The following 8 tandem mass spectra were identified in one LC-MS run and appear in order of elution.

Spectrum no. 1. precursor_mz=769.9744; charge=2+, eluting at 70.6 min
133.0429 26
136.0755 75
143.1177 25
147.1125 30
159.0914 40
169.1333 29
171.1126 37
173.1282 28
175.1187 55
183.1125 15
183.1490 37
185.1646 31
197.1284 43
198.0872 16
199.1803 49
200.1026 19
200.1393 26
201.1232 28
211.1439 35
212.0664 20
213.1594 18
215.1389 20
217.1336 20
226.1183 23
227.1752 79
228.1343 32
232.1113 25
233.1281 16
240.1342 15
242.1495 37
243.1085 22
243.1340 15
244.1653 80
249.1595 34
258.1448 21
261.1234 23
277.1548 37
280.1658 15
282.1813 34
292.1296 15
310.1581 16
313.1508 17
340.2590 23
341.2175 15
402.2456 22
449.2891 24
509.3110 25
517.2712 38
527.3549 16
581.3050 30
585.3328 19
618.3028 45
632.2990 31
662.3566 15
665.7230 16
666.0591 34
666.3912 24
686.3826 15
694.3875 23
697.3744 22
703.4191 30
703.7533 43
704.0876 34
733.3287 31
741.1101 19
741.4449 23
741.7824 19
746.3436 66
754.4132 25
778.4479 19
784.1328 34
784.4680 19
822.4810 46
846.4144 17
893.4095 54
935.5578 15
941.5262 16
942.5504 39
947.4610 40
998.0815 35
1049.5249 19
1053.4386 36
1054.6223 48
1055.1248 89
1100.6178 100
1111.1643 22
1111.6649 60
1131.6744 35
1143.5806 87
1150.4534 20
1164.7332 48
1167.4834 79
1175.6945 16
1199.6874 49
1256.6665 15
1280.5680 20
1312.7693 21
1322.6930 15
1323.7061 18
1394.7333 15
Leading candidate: ILIVGTGGLALWAVR
Estimated probability: 0.90
Next best: none in contention
Fragment ions:
mz,ion
159.0914,immonium W
175.1187,y1
199.1803,a2
227.1752,b2
340.2590,b3
942.5504,y9
1100.6178,y11
1199.6874,y12
1312.7693,y13
Probable second peptide in the scan: SGLPAGSLAVSILPVTLDTPMNR, charge 3, m/z 770.42; its peaks: b3 258.1448, y5 618.3028, y6 733.3287, b9 754.4132, y7 846.4144, y8 947.4610, y10 1143.5806, y11 1256.6665

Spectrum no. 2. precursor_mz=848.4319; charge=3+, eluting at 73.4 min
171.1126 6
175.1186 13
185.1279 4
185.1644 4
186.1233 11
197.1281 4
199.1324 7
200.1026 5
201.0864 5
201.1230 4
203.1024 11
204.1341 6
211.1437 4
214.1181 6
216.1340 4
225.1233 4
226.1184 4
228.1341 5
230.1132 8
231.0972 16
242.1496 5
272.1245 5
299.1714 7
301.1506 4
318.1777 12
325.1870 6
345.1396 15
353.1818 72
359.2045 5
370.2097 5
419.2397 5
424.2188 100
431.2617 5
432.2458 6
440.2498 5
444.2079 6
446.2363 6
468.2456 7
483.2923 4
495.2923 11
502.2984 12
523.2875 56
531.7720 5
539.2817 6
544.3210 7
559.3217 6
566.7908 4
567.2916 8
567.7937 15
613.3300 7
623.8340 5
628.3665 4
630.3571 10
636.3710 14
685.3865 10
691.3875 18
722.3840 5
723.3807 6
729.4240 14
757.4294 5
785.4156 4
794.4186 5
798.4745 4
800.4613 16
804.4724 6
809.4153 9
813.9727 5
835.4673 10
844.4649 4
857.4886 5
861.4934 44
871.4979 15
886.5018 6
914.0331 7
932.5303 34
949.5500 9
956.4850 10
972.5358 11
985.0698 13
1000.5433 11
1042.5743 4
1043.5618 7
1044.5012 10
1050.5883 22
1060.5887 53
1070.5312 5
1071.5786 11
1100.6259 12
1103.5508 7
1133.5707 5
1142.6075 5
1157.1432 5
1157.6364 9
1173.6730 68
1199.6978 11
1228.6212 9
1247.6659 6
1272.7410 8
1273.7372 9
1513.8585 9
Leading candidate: SKGFGFVAFETTEAAEAAVQALNGK
Estimated probability: 0.90
Next best: none in contention
Fragment ions:
mz,ion
186.1233,y2-H2O
204.1341,y2
216.1340,b2
301.1506,y3-NH3
318.1777,y3
431.2617,y4
502.2984,y5
613.3300,y6-NH3
630.3571,y6
723.3807,b7
729.4240,y7
794.4186,b8
800.4613,y8
871.4979,y9
1000.5433,y10
1070.5312,b10
1071.5786,y11
1142.6075,y12
1228.6212,y24++
Probable second peptide in the scan: ATAPTSDVLYVALTSKPDGTSTLFFSYLSSPR, charge 4, m/z 848.94; its peaks: y1 175.1186, y3 359.2045, y4 446.2363, y5 559.3217, y6 722.3840, y7 809.4153, y8 956.4850, y9 1103.5508

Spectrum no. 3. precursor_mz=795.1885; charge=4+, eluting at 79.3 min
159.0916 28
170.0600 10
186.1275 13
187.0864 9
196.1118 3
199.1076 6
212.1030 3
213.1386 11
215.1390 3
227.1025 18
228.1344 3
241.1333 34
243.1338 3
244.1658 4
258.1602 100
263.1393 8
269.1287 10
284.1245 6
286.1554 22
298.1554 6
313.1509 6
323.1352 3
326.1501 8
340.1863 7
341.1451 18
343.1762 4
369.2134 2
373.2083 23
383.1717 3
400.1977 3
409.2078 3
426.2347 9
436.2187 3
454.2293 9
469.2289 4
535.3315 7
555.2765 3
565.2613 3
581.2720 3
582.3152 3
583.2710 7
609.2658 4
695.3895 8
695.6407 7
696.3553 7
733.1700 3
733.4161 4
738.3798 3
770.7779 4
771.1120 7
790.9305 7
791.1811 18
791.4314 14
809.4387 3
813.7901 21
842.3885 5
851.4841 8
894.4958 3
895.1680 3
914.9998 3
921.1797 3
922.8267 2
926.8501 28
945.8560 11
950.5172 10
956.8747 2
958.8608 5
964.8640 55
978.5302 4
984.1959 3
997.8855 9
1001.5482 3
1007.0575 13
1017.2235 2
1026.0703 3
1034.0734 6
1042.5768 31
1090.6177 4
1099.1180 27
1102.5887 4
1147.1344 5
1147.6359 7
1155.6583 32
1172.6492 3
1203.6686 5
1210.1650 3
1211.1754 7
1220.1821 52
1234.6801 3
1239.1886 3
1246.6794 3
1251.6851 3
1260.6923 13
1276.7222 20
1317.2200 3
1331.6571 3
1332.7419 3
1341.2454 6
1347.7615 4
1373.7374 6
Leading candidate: WVGGPEIELIAIATGGRIVPRFEELTPEK
Estimated probability: 0.99
Next best: none in contention
Fragment ions:
mz,ion
159.0916,immonium W
199.1076,internal TP
212.1030,internal GGP
215.1390,internal LT
227.1025,internal PE
243.1338,internal EI
258.1602,a2
284.1245,internal GPE
286.1554,b2
340.1863,internal PEI
341.1451,internal GGPE
343.1762,b3
373.2083,y3
400.1977,b4
469.2289,internal PEIE
582.3152,internal PEIEL
695.3895,y19+++
770.7779,y21+++
771.1120,y21+++ isotope
790.9305,precursor-NH3++++
791.1811,precursor-NH3++++ isotope
791.4314,precursor-NH3++++ 2nd isotope
813.7901,y22+++
851.4841,y23+++
894.4958,y24+++
914.9998,y16++
926.8501,y25+++
945.8560,y26+++
950.5172,y17++
964.8640,y27+++
997.8855,y28+++
1007.0575,y18++
1034.0734,y19-NH3++
1042.5768,y19++
1099.1180,y20++
1155.6583,y21++
1211.1754,y22-H2O++
1220.1821,y22++
1260.6923,b12-H2O
1276.7222,y23++
1332.7419,y24-NH3++
1341.2454,y24++

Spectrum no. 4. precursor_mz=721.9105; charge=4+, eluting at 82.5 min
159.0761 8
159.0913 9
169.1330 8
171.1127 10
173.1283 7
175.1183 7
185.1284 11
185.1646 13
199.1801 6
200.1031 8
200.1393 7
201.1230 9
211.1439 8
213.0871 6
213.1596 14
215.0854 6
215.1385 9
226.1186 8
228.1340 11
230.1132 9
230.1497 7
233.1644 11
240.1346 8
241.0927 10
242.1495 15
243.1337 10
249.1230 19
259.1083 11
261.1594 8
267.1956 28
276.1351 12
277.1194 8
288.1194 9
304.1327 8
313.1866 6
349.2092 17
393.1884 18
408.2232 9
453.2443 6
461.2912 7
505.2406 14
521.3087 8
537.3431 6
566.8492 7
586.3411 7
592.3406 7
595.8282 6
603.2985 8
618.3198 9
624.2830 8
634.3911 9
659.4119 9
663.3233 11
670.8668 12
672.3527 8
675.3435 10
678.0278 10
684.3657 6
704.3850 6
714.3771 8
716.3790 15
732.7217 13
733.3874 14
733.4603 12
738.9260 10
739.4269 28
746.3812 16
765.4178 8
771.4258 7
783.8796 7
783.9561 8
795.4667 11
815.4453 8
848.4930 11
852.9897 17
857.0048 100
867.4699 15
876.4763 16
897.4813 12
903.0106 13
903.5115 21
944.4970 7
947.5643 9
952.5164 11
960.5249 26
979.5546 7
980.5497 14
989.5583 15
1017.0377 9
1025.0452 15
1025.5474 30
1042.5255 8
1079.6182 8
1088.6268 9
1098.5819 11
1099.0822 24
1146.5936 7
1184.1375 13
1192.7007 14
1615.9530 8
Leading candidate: MTALWLVNGSVPPNVLLVLNNEHLIK
Estimated probability: 0.90
Next best: none in contention
Fragment ions:
mz,ion
159.0913,immonium W
215.0854,b2-H2O
276.1351,a3
304.1327,b3
603.2985,b5
716.3790,b6
815.4453,b7
848.4930,y15-NH3++
857.0048,y15++
867.4699,y7
980.5497,y8
1079.6182,y9
1192.7007,y10
1615.9530,y14

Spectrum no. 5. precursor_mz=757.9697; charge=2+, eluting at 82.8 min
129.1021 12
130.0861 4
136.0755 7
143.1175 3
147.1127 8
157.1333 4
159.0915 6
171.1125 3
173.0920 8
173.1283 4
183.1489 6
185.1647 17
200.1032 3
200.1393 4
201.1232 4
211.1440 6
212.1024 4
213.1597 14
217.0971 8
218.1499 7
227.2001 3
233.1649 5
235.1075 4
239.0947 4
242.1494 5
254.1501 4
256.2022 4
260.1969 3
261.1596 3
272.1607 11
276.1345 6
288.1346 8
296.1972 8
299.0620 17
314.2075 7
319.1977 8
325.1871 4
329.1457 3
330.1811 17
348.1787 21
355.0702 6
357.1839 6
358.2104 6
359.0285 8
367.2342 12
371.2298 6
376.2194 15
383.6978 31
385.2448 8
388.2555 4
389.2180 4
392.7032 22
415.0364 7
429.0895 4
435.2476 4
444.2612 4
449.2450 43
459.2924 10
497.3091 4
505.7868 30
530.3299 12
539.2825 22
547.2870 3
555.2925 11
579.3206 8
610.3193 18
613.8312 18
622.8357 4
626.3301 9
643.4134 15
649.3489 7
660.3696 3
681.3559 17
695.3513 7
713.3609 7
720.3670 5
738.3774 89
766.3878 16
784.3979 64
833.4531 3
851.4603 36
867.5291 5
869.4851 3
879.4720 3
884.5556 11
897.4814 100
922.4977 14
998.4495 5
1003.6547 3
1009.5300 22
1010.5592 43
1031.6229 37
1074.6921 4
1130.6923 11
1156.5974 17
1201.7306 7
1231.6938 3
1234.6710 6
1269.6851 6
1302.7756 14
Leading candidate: LVTAVFQILAAQLK
Estimated probability: 0.99
Next best: none in contention
Fragment ions:
mz,ion
129.1021,y1-H2O
130.0861,y1-NH3
147.1127,y1
185.1647,a2
213.1597,b2
260.1969,y2
296.1972,b3-H2O
314.2075,b3
367.2342,b4-H2O
371.2298,y3-NH3
385.2448,b4
388.2555,y3
459.2924,y4
530.3299,y5
643.4134,y6
867.5291,y8-NH3
884.5556,y8
1031.6229,y9
1130.6923,y10
1201.7306,y11
1302.7756,y12

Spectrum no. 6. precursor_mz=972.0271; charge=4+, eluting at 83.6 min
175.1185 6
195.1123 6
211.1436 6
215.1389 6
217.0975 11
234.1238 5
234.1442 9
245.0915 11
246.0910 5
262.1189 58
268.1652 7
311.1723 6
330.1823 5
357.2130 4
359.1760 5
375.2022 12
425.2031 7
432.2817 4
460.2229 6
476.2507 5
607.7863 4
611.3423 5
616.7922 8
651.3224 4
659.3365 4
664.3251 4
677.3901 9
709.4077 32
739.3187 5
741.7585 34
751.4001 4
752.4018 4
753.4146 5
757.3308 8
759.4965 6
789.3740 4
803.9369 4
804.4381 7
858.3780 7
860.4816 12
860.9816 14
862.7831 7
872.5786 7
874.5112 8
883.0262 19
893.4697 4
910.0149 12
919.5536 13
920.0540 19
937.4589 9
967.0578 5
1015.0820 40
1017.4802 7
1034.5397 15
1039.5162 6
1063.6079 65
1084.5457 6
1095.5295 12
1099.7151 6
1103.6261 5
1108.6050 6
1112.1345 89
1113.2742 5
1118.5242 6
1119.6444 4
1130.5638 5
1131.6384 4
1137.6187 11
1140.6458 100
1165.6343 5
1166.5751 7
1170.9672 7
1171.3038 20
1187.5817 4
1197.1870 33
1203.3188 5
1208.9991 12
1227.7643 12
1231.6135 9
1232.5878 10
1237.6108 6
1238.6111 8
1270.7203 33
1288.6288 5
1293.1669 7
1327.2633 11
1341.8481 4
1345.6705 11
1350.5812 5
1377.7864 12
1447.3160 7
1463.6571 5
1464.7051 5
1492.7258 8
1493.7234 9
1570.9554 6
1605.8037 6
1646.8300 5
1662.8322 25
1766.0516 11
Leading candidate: FNLTSGC[Carbamidomethyl]ITHTIFLGPPPLVLTTTLRPGFPAAFATR
Estimated probability: 0.90
Next best: none in contention
Fragment ions:
mz,ion
175.1185,y1
195.1123,internal PP
211.1436,internal PL
215.1389,internal LT
234.1238,a2
245.0915,b2-NH3
262.1189,b2
268.1652,internal LGP
375.2022,b3
476.2507,b4
607.7863,b11-H2O++
616.7922,b11++
664.3251,b12-H2O++
709.4077,y20+++
741.7585,y21+++
753.4146,y14++
803.9369,y15++
804.4381,y15++ isotope
860.4816,y16++
860.9816,y16++ isotope
910.0149,y17++
1015.0820,y19++
1034.5397,y10
1063.6079,y20++
1103.6261,y21-NH3++
1112.1345,y21++
1131.6384,y22-H2O++
1140.6458,y22++
1170.9672,y33+++
1171.3038,y33+++ isotope
1197.1870,y23++
1270.7203,y24++
1327.2633,y25++
1377.7864,y26++
1492.7258,b13
1493.7234,b13 isotope
1605.8037,b14
1662.8322,b15
Probable second peptide in the scan: NMITGTSQADC[Carbamidomethyl]AVLIVAAGTGEFEAGISK, charge 3, m/z 971.14; its peaks: y2 234.1442, b2 246.0910, b3 359.1760, b4 460.2229, y7 751.4001, y9 937.4589, y11 1095.5295, y12 1166.5751, y13 1237.6108

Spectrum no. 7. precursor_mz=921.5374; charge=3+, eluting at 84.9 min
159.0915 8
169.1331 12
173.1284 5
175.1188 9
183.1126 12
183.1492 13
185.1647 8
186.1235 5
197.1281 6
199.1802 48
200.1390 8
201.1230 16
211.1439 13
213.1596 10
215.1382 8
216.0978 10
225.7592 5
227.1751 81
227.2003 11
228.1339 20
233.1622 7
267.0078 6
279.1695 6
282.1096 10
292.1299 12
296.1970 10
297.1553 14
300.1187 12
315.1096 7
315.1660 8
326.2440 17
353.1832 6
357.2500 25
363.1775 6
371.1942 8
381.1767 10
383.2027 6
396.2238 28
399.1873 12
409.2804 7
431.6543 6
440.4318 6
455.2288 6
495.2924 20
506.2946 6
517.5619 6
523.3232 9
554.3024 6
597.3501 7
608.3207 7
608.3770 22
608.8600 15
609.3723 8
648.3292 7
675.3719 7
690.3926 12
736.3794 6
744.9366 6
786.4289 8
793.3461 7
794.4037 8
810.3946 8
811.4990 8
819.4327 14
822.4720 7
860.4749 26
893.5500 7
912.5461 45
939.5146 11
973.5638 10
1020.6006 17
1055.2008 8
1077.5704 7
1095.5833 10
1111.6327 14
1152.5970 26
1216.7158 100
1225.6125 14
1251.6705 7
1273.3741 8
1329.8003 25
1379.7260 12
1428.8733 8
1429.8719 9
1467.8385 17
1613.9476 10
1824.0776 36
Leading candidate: LIVTNPDSVPLGQVLPVWLNHLPLK
Estimated probability: 0.90
Next best: none in contention
Fragment ions:
mz,ion
159.0915,immonium W
169.1331,internal VP-CO
173.1284,internal VT-CO
183.1126,internal VT-H2O
183.1492,internal PL-CO
185.1647,internal IV-CO
197.1281,internal VP
199.1802,a2
201.1230,internal VT
211.1439,internal PL
213.1596,internal IV
216.0978,internal TN
227.1751,b2
282.1096,internal PDS-H2O
297.1553,internal VTN-H2O
300.1187,internal PDS
315.1660,internal VTN
326.2440,b3
357.2500,y3
396.2238,internal PLGQ
399.1873,internal PDSV
409.2804,b4-H2O
495.2924,internal PLGQV
523.3232,b5-H2O
608.3770,internal PLGQVL
608.8600,y10++
736.3794,b7-NH3
912.5461,y16++
939.5146,b9
1020.6006,y8
1111.6327,y20++
1216.7158,y10
1329.8003,y11
1428.8733,y12
1429.8719,y12 isotope
1613.9476,y14
1824.0776,y16
Probable second peptide in the scan: INKKEVVEAVTVLETPPM[Oxidation]IVVGAVGYIETPFGLR, charge 4, m/z 922.01; its peaks: y1 175.1188, b2 228.1339, y6 690.3926, b7 811.4990, y7 819.4327, y9 1095.5833, y10 1152.5970, y11 1251.6705, y13 1379.7260

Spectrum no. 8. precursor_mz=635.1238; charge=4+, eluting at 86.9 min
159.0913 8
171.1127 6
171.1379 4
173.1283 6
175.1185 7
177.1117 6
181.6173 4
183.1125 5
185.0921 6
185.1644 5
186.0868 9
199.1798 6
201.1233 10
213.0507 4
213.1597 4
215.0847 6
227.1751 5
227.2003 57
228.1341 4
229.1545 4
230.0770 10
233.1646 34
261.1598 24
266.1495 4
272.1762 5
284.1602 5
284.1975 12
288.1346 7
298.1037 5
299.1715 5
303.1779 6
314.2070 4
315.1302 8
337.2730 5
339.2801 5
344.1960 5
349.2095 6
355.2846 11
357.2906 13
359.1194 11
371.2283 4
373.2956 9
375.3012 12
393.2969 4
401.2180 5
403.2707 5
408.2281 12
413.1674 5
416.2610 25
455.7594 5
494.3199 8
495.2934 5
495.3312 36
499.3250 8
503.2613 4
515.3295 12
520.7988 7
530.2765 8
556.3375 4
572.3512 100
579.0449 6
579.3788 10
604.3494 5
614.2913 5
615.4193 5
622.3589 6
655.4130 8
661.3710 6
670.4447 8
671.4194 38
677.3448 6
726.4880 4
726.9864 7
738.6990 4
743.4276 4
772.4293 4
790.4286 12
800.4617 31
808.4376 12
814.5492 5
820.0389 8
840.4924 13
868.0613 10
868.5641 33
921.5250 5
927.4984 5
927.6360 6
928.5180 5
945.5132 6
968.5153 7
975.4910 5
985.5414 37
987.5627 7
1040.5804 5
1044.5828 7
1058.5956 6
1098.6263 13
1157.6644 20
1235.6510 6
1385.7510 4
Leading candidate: DNEVMTLPSVLQALVLAKVKQLK
Estimated probability: 0.90
Next best: none in contention
Fragment ions:
mz,ion
213.0507,b2-NH3
230.0770,b2
359.1194,b3
371.2283,y3-NH3
499.3250,y4-NH3
579.0449,y16+++
579.3788,y16+++ isotope
615.4193,y5
726.4880,y13++
726.9864,y13++ isotope
814.5492,y7
868.0613,y16++
927.6360,y8
Probable second peptide in the scan: FIFLTWIGQEVGVIQR, charge 3, m/z 636.02; its peaks: y1 175.1185, b2 261.1598, y2 303.1779, b3 408.2281, y3 416.2610, y4 515.3295, y5 572.3512, b5 622.3589, y6 671.4194, y7 800.4617, b6 808.4376, b7 921.5250, y8 928.5180, y9 985.5414, y10 1098.6263, b10 1235.6510, y12 1385.7510

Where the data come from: Derived from Drosophila melanogaster. Sample conditions: material: ovary; genotype: transgenic Zucchini-TurboID; treatment: bait: Zucchini-TurboID; extract: streptavidin-enriched biotinylated peptides. The protein sample was treated with trypsin for digestion. Instrument: Orbitrap Eclipse, HCD.